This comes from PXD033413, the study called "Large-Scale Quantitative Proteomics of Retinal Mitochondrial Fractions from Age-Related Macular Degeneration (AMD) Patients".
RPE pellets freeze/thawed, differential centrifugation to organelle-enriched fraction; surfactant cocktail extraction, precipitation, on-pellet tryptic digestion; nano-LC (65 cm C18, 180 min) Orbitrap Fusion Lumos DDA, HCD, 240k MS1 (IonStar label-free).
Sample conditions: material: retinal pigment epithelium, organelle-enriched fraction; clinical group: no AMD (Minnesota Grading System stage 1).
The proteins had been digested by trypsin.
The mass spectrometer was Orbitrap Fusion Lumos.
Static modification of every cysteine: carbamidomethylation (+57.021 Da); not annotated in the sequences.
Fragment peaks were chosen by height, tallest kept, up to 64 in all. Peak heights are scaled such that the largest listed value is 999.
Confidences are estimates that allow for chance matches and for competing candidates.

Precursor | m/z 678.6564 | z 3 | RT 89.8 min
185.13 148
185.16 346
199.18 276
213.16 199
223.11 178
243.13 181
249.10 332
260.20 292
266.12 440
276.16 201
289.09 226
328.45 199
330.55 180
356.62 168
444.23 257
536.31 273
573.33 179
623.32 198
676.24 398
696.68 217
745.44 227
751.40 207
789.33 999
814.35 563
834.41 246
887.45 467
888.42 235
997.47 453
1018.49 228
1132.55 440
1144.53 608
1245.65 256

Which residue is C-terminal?
Residue: lysine (K).

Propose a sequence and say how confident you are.
HQCSYLINMHVDEFLK
ID confidence: confident
Other candidates: n/a

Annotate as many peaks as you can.
249.10  b2-17
260.20  y2
266.12  b2
444.23  y7^2+
536.31  y4
623.32  y10^2+
676.24  b5
789.33  b6
814.35  b13^2+
887.45  y7
1018.49  y8
1132.55  y9
1245.65  y10

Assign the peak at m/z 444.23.
At m/z 444.23 the ion is y7^2+, which denotes the last 7 residues (HVDEFLK), charge 2+.

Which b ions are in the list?
b2, b5, b6 and b13.

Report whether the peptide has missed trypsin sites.
No.